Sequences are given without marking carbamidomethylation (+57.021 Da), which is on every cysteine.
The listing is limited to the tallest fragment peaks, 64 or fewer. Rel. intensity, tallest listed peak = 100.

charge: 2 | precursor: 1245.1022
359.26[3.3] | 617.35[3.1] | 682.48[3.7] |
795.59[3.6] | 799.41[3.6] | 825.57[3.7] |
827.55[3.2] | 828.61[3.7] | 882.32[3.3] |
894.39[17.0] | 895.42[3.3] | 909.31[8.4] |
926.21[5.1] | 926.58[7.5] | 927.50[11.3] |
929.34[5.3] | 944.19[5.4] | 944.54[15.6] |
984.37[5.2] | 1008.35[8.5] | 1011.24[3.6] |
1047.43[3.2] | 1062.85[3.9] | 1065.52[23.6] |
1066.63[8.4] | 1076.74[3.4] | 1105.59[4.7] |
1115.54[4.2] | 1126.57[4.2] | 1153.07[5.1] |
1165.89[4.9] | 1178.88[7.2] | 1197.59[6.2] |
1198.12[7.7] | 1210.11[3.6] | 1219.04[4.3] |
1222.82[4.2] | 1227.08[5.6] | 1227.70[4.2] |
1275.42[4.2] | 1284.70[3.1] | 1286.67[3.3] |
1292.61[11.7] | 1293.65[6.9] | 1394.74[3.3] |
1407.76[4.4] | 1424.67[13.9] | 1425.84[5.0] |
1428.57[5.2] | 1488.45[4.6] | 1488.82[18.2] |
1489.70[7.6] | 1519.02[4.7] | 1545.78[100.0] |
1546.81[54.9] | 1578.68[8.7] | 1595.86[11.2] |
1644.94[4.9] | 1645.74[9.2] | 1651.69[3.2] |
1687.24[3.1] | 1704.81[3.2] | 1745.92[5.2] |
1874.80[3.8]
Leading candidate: LMNQEQTVGPVNIGNPCEFTIK (0.90)
Modified residues: only the fixed ones; Molecular formula: C107H173N29O35S2; Theoretical neutral mass: 2488.2090 Da; Mass error: -7.7 ppm; Intensity explained: 67%; Bonds covered: 9 of 21; Protein match: NAD-dependent epimerase/dehydratase domain-containing protein (AB1Y20_006443, A0AB34J0P3); Taxon: Prymnesium parvum; Observed mass: 2488.190 Da; Stretches of unproven order: L1-N3, Q4-Q6, P10-V11, N12-I13, P16-K22
Peak annotations:
894.39	y7
1008.35	y8
1065.52	y9
1292.61	y11
1488.82	y13
1545.78	y14
1644.94	y15
1745.92	y16
359.26	b3
944.54	b8
1197.59	b11
1424.67	b13
1595.86	b15
1047.43	y9-H2O
827.55	b7-H2O
926.58	b8-H2O
927.50	b8-NH3
984.37	b9-NH3
1407.76	b13-NH3
1578.68	b15-NH3
895.42	y7 iso1
1066.63	y9 iso1
1425.84	b13 iso1
1489.70	y13 iso1
1546.81	y14 iso1

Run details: The sample comes from Prymnesium parvum. Experimental condition: strain: 12B1; material: lyophilized cell pellet; extract: tryptic peptides (urea/SDS lysate). Enzymatic digestion was performed using trypsin. Setup: Orbitrap Fusion, CID. MS2 resolution: low (0.5 m/z tolerance).